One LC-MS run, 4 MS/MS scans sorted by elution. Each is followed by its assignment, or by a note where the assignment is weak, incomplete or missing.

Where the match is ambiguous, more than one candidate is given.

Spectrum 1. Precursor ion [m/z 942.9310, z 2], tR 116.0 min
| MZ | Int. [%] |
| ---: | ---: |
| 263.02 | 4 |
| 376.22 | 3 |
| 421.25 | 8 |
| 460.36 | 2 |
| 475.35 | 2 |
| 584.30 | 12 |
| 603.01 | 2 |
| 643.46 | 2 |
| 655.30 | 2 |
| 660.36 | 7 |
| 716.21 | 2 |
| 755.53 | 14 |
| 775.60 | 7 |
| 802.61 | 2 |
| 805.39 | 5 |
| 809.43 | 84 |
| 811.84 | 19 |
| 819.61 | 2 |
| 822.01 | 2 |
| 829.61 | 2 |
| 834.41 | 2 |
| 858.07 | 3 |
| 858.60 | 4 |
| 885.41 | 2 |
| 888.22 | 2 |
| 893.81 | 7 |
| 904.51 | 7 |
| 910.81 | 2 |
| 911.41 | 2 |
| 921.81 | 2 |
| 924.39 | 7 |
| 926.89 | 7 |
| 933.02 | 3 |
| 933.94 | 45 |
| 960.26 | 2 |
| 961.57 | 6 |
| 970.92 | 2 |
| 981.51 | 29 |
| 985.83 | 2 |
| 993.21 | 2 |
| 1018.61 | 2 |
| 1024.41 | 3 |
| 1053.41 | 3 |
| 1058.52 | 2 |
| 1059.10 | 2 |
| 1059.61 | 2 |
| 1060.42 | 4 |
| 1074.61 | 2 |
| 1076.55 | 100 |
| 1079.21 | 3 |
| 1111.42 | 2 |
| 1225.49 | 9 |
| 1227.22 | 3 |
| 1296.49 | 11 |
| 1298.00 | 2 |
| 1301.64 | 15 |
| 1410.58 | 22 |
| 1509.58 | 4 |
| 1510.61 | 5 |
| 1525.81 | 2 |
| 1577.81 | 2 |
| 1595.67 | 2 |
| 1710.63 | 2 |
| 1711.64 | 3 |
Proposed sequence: YVIVNADEGDPGAYMDR (99%)
Fragment assignments: 421.25: y3 | 584.30: y4 | 655.30: y5 | 809.43: y7 | 924.39: y8 | 981.51: y9 | 1225.49: y11 | 1296.49: y12 | 1410.58: y13 | 1509.58: y14 | 755.53: y14 2+ | 811.84: y15 2+ | 376.22: b3 | 475.35: b4 | 660.36: b6 | 775.60: b7 | 904.51: b8 | 961.57: b9 | 1076.55: b10 | 1301.64: b13 | 1595.67: b15 | 1710.63: b16 | 643.46: b6-NH3 | 1058.52: b10-H2O | 1577.81: b15-H2O | 933.94: precursor-H2O 2+ | 1711.64: b16 isotope

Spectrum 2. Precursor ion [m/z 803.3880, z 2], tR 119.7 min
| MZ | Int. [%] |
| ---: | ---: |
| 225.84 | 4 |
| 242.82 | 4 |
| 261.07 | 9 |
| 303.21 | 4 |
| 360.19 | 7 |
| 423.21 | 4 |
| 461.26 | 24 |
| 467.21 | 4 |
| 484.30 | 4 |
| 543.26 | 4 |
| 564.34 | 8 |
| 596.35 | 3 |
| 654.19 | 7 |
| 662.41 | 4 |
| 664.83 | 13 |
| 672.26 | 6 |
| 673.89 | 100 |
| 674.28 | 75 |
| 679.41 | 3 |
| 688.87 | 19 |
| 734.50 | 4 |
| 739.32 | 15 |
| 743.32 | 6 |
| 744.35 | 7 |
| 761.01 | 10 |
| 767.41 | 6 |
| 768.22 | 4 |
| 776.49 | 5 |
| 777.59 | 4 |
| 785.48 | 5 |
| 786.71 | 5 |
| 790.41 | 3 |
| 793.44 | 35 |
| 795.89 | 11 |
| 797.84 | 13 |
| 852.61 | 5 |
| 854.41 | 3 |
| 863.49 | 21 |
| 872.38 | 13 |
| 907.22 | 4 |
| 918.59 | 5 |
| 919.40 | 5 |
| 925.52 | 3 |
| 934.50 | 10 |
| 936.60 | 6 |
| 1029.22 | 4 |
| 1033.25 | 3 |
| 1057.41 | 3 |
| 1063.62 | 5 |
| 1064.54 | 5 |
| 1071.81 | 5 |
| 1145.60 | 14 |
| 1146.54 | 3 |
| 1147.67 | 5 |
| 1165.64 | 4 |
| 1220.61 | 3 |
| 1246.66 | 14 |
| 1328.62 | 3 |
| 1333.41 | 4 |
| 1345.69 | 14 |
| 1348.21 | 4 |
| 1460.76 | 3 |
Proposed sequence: AGMPWEAEC[+57.0215]ITVNK (99%)
Fragment assignments: 261.07: y2 | 360.19: y3 | 461.26: y4 | 734.50: y6 | 863.49: y7 | 934.50: y8 | 1063.62: y9 | 673.89: y11 2+ | 739.32: y12 2+ | 543.26: b5 | 672.26: b6 | 743.32: b7 | 872.38: b8 | 1145.60: b10 | 1246.66: b11 | 1345.69: b12 | 664.83: y11-H2O 2+ | 1460.76: y12-NH3 | 654.19: b6-H2O | 854.41: b8-H2O | 1146.54: b10 isotope

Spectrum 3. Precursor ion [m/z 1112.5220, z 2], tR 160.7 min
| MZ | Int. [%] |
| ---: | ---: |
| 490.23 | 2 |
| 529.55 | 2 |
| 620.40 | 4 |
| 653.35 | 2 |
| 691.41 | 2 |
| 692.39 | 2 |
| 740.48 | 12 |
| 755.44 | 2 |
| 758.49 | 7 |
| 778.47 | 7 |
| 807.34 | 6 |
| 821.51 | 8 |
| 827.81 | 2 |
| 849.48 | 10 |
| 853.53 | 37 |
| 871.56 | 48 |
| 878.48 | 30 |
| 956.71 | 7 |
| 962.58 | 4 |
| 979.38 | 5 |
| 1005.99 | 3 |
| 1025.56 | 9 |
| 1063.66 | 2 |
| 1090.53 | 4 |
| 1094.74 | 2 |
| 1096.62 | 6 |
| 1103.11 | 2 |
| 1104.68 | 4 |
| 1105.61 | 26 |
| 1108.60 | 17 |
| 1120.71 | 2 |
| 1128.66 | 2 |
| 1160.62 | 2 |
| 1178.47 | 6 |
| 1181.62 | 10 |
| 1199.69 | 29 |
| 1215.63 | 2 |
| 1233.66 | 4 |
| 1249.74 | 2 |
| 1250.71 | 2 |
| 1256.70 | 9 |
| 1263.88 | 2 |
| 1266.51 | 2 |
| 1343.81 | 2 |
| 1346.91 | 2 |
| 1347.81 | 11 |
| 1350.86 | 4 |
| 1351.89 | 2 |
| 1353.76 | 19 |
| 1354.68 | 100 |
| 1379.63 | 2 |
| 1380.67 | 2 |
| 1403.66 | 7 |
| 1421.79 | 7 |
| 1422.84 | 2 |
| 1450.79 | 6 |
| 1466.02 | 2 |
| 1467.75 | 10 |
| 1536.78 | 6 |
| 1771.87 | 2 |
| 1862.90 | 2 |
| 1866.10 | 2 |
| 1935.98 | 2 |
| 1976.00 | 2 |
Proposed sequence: TIVSDIEIPC[+57.0215]AFGPAYEGER (90%)
Fragment assignments: 653.35: y5 | 821.51: y7 | 878.48: y8 | 1025.56: y9 | 1096.62: y10 | 1256.70: y11 | 1353.76: y12 | 758.49: b7 | 871.56: b8 | 1128.66: b10 | 1199.69: b11 | 1346.91: b12 | 1403.66: b13 | 740.48: b7-H2O | 853.53: b8-H2O | 1181.62: b11-H2O

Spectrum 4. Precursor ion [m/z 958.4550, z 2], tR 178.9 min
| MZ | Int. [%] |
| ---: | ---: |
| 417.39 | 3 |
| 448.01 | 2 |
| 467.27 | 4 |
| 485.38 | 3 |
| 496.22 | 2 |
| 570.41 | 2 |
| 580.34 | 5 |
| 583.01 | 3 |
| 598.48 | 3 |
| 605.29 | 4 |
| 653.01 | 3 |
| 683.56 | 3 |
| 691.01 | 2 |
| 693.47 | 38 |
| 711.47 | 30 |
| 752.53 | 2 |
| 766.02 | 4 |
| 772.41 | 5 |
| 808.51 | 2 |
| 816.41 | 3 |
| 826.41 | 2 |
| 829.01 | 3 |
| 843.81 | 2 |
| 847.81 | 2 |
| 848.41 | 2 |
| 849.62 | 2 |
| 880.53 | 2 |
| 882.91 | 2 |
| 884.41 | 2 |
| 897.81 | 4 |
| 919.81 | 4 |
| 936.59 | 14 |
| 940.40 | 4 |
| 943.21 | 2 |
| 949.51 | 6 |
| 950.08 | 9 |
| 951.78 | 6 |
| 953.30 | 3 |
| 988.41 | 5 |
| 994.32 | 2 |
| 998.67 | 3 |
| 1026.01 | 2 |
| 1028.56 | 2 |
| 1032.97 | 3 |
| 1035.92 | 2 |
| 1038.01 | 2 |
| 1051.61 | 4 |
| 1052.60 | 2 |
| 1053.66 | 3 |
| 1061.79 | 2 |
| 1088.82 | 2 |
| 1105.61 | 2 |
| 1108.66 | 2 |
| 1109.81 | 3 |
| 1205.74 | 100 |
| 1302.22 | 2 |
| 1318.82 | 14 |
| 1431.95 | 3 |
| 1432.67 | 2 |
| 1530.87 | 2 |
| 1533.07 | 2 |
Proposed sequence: unknown

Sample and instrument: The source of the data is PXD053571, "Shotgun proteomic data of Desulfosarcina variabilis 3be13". Derived from Desulfosarcina variabilis str. Montpellier. Recorded for this sample: strain: 3be13; material: cell pellet. The proteins underwent trypsin digestion. Tandem mass spectra were obtained on Bruker Daltonics amaZon series. Low-resolution MS/MS; allow 0.5 m/z on fragment masses.